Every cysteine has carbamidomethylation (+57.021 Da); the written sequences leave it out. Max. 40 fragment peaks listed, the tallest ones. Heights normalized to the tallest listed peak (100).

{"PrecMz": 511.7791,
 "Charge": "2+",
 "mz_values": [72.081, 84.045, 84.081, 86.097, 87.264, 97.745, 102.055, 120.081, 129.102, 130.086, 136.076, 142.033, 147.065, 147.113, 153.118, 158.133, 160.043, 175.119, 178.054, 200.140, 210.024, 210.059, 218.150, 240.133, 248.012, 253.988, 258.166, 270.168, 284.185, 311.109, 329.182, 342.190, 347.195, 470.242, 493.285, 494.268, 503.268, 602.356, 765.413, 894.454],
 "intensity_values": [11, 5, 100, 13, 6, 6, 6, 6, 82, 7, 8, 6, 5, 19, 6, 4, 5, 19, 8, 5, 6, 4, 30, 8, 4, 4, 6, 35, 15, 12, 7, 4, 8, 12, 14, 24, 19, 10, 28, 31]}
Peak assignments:
mz,ion
147.113,y1 +K
218.150,y2 +A
347.195,y3 +E
602.356,y6 +AAL
765.413,y7 +Y
894.454,y8 +E
129.102,y1-H2O
130.086,y1-NH3
200.140,y2-H2O
329.182,y3-H2O
240.133,b2-H2O
503.268,precursor-NH3²⁺
84.045,E-H2O immonium
84.081,K-NH3 immonium
86.097,L/I immonium
102.055,E immonium
136.076,Y immonium
Proposed sequence: KEYAALEAK (0.99)
Monoisotopic mass: 1021.5444 Da
Mass error: -0.7 ppm
Cleavages seen: 6 of 8
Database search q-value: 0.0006

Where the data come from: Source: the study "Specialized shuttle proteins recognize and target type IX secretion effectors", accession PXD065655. Organism of origin: Flavobacterium johnsoniae. The sample: strain: CJ1827 (streptomycin-resistant derivative of ATCC 17061); material: cell lysate; medium: Casitone Yeast Extract (CYE); extract: anti-GFP co-immunoprecipitation after DSSO cross-linking. The digesting enzyme was trypsin. The instrument used was Q Exactive Plus. Fragment peaks have been charge-reduced to 1+ wherever their charge could be determined.